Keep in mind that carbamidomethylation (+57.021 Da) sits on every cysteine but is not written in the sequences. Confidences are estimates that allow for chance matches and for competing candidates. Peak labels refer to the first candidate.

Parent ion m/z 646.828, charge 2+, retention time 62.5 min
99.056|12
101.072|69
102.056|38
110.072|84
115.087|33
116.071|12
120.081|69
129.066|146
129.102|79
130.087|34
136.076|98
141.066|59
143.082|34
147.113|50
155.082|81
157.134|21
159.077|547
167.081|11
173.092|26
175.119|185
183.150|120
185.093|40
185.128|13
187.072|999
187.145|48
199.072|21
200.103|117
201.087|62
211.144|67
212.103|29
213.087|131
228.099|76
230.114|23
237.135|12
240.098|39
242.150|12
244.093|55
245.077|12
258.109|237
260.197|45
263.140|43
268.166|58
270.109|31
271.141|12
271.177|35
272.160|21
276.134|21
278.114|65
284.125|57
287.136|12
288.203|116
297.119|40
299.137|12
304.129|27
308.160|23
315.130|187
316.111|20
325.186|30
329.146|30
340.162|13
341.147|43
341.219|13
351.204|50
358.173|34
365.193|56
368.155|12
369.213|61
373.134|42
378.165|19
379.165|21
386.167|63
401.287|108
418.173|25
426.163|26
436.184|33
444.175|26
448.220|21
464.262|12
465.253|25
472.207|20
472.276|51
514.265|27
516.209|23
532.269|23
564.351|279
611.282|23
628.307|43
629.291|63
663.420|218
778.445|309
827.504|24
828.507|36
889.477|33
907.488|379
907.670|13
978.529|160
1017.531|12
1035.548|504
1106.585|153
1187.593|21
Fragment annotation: 175.119 (y1), 288.203 (y2), 401.287 (y3), 564.351 (y4), 663.420 (y5), 778.445 (y6), 907.488 (y7), 978.529 (y8), 1035.548 (y9), 1106.585 (y10), 187.072 (b2), 258.109 (b3), 315.130 (b4), 386.167 (b5), 271.177 (y2-NH3), 889.477 (y7-H2O), 1017.531 (y9-H2O), 240.098 (b3-H2O), 297.119 (b4-H2O), 368.155 (b5-H2O), 159.077 (a2), 230.114 (a3), 287.136 (a4), 358.173 (a5), 101.072 (internal AG-CO), 115.087 (internal AA-CO), 129.066 (internal AG), 143.082 (internal AA), 173.092 (internal AE-CO), 200.103 (internal AAG), 201.087 (internal AE), 245.077 (internal ED), 263.140 (internal VY), 271.141 (internal AAGA), 329.146 (internal AGAE), 373.134 (internal GAED), 378.165 (internal DVY), 102.056 (E immonium), 136.076 (Y immonium)
Candidate peptides:
  DAAGAEDVYILR (confidence 99%)
Modified residues: none | Matched intensity: 70% | Bonds covered: 10 of 11 | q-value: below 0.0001 | Protein: 2-oxoglutarate dehydrogenase E1 component (Pden_0555, A1AZH3) | Residues: 884-895 | Protein's organism: Paracoccus denitrificans

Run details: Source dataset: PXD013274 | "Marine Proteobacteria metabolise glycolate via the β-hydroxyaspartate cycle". This one is from Paracoccus denitrificans PD1222. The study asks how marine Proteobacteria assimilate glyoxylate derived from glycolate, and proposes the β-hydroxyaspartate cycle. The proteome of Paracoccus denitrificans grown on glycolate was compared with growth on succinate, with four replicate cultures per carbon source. Sample conditions: strain: PD1222; material: cells; time: mid-exponential phase; extract: SDS lysate, tryptic peptides (SP3). The proteins had been digested by trypsin. The data come from Q Exactive.